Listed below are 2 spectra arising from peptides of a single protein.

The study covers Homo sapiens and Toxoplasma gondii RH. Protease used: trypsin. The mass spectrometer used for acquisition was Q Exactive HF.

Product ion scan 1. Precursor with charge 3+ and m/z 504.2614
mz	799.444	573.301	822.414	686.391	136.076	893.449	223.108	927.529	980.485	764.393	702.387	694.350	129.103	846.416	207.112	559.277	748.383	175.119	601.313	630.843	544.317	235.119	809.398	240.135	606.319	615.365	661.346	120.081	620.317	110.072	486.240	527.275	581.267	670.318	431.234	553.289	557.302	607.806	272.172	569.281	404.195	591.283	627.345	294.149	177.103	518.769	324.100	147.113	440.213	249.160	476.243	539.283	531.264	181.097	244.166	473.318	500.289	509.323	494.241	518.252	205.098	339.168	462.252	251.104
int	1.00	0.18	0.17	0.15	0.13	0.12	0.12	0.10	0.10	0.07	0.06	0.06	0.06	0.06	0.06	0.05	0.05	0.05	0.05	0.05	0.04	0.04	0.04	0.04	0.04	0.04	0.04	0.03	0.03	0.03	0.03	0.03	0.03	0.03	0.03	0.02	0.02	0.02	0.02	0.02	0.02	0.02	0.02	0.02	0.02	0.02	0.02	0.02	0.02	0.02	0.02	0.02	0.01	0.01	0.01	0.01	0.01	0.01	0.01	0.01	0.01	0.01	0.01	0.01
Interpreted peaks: 175.119 y1 +R | 431.234 y3 +QQ | 544.317 y4 +I | 615.365 y5 +A | 702.387 y6 +S | 799.444 y7 +P | 927.529 y8 +K | 630.843 y11^2+ +GFE | 251.104 b2 +SY | 809.398 b7 | 223.108 a2 | 177.103 internal-GF-CO | 205.098 internal-GF | 120.081 immonium F | 136.076 immonium Y
Candidates:
1) SYGFEKPSAIQQR (0.99)

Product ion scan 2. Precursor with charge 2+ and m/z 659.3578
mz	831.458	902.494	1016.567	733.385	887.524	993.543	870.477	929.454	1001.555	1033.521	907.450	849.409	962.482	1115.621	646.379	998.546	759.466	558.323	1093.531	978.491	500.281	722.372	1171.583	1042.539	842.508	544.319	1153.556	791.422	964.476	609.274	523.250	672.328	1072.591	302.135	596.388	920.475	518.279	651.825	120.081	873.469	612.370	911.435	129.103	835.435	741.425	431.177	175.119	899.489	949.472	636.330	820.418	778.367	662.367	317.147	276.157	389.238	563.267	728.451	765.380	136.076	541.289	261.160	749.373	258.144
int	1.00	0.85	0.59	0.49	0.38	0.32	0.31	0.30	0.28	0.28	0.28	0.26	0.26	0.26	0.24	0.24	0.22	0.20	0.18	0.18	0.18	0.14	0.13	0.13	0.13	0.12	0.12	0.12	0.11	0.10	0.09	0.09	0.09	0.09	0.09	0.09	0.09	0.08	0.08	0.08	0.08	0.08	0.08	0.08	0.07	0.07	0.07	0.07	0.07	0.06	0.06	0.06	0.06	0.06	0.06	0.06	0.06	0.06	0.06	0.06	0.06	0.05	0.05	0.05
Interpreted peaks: 276.157 y2 +EK | 389.238 y3 +I | 518.279 y4 +E | 646.379 y5 +K | 759.466 y6 +L | 887.524 y7 +Q | 1016.567 y8 +E | 1115.621 y9 +V | 558.323 y9^2+ | 302.135 b3 +SDV | 431.177 b4 +E | 672.328 b6 +QL | 929.454 b8 +KE | 1042.539 b9 +I | 1171.583 b10 +E | 129.103 y1-H2O | 258.144 y2-H2O | 500.281 y4-H2O | 870.477 y7-NH3 | 998.546 y8-H2O | 911.435 b8-H2O | 1153.556 b10-H2O
Candidates:
1) SDVEQLKEIEK (0.90)

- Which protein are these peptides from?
  RNA helicase (BN1205_001330, A0A0F7VFL4, Toxoplasma gondii).

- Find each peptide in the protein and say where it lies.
  SYGFEKPSAIQQR (56-68), SDVEQLKEIEK (385-395).

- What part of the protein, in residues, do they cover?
  24 of 412 residues, which is 6%.